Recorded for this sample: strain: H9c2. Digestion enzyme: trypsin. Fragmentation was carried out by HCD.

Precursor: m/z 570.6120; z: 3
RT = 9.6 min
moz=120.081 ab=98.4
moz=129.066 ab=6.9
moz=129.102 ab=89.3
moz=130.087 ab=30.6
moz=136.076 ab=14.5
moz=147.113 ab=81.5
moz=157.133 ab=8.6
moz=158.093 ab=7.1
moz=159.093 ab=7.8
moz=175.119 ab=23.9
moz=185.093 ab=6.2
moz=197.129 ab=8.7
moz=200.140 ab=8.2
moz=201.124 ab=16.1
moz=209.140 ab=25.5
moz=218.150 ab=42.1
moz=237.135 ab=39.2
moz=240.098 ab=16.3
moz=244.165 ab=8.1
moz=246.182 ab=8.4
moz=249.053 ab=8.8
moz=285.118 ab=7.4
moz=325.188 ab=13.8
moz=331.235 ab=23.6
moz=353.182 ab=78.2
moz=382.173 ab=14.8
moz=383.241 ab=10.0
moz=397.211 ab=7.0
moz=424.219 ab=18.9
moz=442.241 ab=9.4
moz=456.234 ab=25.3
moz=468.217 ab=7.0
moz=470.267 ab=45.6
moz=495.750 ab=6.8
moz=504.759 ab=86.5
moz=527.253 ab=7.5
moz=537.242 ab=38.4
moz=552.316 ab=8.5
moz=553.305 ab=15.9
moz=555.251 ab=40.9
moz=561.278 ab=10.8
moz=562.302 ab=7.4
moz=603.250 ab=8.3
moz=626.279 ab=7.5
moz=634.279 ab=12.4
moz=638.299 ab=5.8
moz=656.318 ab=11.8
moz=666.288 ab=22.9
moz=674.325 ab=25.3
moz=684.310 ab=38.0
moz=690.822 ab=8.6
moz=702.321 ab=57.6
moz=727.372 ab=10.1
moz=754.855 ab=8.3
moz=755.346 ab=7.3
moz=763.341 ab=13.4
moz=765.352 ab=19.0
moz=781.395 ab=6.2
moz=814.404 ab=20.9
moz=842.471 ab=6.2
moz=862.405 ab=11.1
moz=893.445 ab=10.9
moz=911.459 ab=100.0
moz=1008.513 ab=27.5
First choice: HVSSGSFPPSTNEHVK
Probability correct: 99%
Modified residues: none; Molecular formula: C74H112N22O25; Precursor error: -1.6 ppm; Explained intensity: 62%; Backbone bonds with an ion: 10 of 15; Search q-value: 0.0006; Precursor neutral mass: 1708.814 Da; Order not fixed by the main ion series: H1-V2, S3-G5, T11-E13
Peak labels:
  911.459 y8
  120.081 imm F
  129.102 y1-H2O
  504.759 y9^2+
  147.113 y1
  702.321 b7
  555.251 b6
  237.135 b2
  537.242 b6-H2O
  684.310 b7-H2O
  130.087 y1-NH3
  1008.513 y9
  209.140 a2
  674.325 a7
  456.234 y8^2+
  666.288 int(PSTNEH)
  814.404 y7
  893.445 y8-H2O
  727.372 y6
  383.241 y3
  246.182 y2
  626.279 int(PPSTNE)
  468.217 b5
  495.750 y9-H2O^2+
  185.093 int(PS)